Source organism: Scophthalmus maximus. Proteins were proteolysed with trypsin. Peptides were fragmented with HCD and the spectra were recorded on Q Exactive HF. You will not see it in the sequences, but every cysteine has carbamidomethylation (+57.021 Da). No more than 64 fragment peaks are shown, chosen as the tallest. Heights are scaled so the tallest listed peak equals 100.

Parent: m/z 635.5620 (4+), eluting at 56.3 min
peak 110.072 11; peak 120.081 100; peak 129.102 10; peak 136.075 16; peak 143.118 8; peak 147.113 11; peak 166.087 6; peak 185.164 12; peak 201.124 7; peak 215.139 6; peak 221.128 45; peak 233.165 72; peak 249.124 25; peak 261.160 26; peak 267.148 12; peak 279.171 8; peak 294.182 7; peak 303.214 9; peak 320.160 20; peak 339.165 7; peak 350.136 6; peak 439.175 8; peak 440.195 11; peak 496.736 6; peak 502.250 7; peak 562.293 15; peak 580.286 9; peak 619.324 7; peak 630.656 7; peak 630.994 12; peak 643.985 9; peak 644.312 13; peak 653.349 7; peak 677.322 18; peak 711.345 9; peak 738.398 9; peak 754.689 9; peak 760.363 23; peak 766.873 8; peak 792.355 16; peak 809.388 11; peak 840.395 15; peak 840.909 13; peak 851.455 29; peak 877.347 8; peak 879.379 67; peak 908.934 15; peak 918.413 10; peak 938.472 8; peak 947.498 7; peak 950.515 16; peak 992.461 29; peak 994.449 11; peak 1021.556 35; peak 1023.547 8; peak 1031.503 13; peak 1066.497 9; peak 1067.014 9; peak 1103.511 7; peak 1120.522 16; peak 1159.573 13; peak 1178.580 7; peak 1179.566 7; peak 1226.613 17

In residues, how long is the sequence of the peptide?
Residues: 22.

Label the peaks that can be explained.
  147.11 y1 +K
  303.21 y2 +R
  562.29 y5 +GSD
  677.32 y6 +D
  339.17 y6(2+)
  792.36 y7 +D
  879.38 y8 +S
  440.20 y8(2+)
  992.46 y9 +I
  496.74 y9(2+)
  1120.52 y10 +Q
  766.87 y14(2+)
  840.40 y15(2+) +F
  908.93 y16(2+) +H
  643.99 y17(3+) +I
  1066.50 y19(2+) +SD
  711.35 y19(3+)
  760.36 y20(3+) +F
  809.39 y21(3+) +F
  261.16 b2 +IF
  1178.58 b10
  129.10 y1-18
  1103.51 y10-17
  233.17 a2
  201.12 internal IS
  350.14 internal FSD
  110.07 H immonium
  120.08 F immonium

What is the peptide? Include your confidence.
IFFSDIHFGNIQQISDDGSDRK
Probability correct: 0.99

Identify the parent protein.
EGF-like domain-containing protein (SMAX5B_014046, A0A2U9BGW7), residues 2265 to 2286; the same sequence is also encoded elsewhere (other genes: 1).